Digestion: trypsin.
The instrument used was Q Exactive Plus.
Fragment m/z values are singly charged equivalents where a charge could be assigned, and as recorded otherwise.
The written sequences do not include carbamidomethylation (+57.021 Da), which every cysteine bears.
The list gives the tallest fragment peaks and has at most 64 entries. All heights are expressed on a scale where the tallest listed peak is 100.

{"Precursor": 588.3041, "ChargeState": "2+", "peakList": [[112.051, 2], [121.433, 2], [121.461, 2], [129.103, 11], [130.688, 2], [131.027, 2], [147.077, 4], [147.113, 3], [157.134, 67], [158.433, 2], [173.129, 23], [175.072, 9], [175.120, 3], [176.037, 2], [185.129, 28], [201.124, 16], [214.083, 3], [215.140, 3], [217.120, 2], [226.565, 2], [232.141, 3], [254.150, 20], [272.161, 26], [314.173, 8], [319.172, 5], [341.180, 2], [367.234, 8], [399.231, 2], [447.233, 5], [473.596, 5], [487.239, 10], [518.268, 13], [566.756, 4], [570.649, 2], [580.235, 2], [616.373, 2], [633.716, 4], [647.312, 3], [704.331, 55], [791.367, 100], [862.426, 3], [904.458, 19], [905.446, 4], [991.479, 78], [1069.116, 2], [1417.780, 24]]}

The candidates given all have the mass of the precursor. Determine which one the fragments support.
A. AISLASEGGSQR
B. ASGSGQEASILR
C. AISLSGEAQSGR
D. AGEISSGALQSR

C, that is, AISLSGEAQSGR.

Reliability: 99%
Marked peaks: 157.134 = a2, 173.129 = int. IS-CO, 175.120 = y1, 185.129 = b2, 201.124 = int. IS, 232.141 = y2, 254.150 = b3-H2O, 272.161 = b3, 319.172 = y3, 367.234 = b4-H2O, 447.233 = y4, 487.239 = y10-H2O(2+), 518.268 = y5, 647.312 = y6, 704.331 = y7, 791.367 = y8, 904.458 = y9, 991.479 = y10